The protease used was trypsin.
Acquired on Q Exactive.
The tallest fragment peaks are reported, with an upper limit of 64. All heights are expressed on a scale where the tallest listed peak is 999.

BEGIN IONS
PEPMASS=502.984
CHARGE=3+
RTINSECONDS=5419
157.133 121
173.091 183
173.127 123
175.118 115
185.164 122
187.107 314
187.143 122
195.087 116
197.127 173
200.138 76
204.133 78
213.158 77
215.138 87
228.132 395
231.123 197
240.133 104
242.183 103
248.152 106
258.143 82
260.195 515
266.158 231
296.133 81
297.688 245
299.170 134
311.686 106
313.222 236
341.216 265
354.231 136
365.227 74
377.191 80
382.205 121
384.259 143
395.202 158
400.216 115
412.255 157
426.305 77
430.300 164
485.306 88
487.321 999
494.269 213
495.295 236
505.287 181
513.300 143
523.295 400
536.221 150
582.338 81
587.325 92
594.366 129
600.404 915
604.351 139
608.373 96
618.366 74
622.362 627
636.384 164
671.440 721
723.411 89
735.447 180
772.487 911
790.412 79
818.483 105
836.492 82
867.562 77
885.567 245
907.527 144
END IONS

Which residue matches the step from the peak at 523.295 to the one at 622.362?
A difference of 99.067 is observed; it matches valine (V), residue mass 99.068.

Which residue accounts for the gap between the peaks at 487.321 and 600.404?
The spacing comes out at 113.083. That corresponds to leucine or isoleucine (L/I), residue mass 113.084.

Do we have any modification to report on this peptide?
None.

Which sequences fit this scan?
KHGTVVLTALGGILK, high, 99%

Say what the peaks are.
260.195 -> y2, 187.143 -> y3++, 430.300 -> y4, 487.321 -> y5, 600.404 -> y6, 671.440 -> y7, 772.487 -> y8, 885.567 -> y9, 266.158 -> b2, 523.295 -> b5, 622.362 -> b6, 311.686 -> b6++, 735.447 -> b7, 836.492 -> b8, 907.527 -> b9, 242.183 -> y2-H2O, 867.562 -> y9-H2O, 248.152 -> b2-H2O, 505.287 -> b5-H2O, 604.351 -> b6-H2O, 818.483 -> b8-H2O, 594.366 -> a6, 173.091 -> int. TA, 185.164 -> int. VL-CO, 195.087 -> int. HG, 197.127 -> int. LT-H2O, 213.158 -> int. VL, 215.138 -> int. LT, 228.132 -> int. LGG, 240.133 -> int. GTV-H2O, 258.143 -> int. GTV, 296.133 -> int. HGT, 299.170 -> int. ALGG, 341.216 -> int. LGGI, 395.202 -> int. HGTV

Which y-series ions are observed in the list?
y2, y3, y4, y5, y6, y7, y8 and y9.